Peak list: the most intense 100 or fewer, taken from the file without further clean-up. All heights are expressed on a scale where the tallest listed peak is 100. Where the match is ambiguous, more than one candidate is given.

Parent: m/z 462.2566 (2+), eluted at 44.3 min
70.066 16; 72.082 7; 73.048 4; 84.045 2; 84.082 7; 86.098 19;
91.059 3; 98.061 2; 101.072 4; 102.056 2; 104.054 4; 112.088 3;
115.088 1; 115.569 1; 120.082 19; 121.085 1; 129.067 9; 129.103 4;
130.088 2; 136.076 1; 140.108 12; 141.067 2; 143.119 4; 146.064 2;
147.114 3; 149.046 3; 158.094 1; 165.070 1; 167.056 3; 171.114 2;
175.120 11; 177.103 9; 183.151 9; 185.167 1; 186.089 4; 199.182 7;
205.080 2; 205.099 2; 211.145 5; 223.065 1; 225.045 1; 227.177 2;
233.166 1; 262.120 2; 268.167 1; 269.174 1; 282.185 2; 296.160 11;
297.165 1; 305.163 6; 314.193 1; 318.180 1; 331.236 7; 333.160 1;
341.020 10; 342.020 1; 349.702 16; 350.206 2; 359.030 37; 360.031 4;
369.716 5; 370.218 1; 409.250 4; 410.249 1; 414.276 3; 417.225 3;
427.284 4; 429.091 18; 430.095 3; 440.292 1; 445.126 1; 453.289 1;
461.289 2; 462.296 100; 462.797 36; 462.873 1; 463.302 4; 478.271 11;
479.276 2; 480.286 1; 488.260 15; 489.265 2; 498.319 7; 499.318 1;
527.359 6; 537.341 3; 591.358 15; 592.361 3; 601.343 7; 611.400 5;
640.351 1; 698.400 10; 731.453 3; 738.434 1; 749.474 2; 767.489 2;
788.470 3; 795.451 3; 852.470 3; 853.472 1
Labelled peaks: 147.11 y1 +K, 331.24 y2 +K(+56.03), 478.27 y3 +M(+15.99), 591.36 y4 +L, 738.43 y5 +F, 369.72 y5^2, 795.45 y6 +G, 852.47 y7 +G, 129.07 b2 +AG, 186.09 b3 +G, 333.16 b4 +F, 129.10 y1-18, 130.09 y1-17, 414.28 y3-64, 527.36 y4-64, 731.45 y6-64, 788.47 y7-64, 101.07 a2, 158.09 a3, 305.16 a4, 262.12 internal-GGF, 84.08 immonium K-17, 86.10 immonium L/I, 104.05 immonium M, 120.08 immonium F, 121.09 immonium F M+1, 370.22 y5^2 M+1, 479.28 y3 M+1, 592.36 y4 M+1, 853.47 y7 M+1
Candidate: AGGFLM(+15.99)K(+56.03)K (good)
PTMs: oxidation on M6 and propionylation on K7
Calculated monoisotopic mass: 922.4946 Da
Precursor error: +4.4 ppm
Share of listed intensity explained: 26%
Cleavages seen: 7 of 7
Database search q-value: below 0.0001
From protein: Phosphoglycerate kinase 1 (PGK1, P00558)
Protein positions: 185-192
Observed mass: 922.499 Da
Residues the ladder does not order: none

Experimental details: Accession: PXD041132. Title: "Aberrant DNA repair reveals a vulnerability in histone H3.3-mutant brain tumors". This one is from Homo sapiens. Conditions of this sample: strain: U2OS; material: cells (histone gel bands from total extract). The digestion used trypsin. MS/MS on Q Exactive HF, fragmentation by HCD.